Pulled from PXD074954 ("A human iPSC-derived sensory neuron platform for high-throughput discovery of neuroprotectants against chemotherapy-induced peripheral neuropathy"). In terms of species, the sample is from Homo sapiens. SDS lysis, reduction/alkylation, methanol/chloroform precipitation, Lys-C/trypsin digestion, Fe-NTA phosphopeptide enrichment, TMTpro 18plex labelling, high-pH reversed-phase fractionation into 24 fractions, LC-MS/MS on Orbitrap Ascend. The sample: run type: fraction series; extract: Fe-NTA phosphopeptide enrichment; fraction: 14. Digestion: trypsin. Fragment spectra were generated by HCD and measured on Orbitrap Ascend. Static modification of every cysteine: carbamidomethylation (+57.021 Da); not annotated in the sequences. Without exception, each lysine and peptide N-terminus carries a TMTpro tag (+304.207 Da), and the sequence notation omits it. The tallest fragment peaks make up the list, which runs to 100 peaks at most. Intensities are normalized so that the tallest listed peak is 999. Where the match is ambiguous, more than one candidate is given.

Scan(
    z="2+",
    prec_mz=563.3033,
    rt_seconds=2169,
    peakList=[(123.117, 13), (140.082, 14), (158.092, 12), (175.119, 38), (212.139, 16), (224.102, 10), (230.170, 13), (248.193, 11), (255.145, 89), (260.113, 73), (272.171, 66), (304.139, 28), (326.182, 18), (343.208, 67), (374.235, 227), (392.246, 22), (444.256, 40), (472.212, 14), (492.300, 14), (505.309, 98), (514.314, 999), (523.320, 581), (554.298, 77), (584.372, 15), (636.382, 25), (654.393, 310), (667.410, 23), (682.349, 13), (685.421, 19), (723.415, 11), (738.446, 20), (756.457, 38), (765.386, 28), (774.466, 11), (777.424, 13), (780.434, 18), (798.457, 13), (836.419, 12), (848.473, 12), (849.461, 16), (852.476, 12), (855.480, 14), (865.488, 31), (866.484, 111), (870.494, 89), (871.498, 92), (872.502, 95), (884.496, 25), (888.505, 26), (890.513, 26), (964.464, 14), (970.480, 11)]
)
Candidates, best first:
* S(ph)PLTAPR	confident
Formula: C40[13C]7H82N11[15N]2O16P
Cleavages seen: 5 of 6
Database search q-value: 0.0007
From protein: Protein FAM181B (FAM181B, A6NEQ2)
Organism: Homo sapiens
Precursor neutral mass: 1124.592 Da
Order not shown by the fragments: P2-L3
Peaks accounted for: {"158.092": "y1-17", "175.119": "y1", "255.145": "y2-17", "272.171": "y2", "326.182": "y3-17", "343.208": "y3", "444.256": "y4", "472.212": "b1", "514.314": "parent-98^2", "554.298": "parent-18^2", "584.372": "b3-98", "636.382": "y6-18", "654.393": "y6", "682.349": "b3", "685.421": "b4-98", "756.457": "b5-98", "765.386": "b4-18", "836.419": "b5-18"}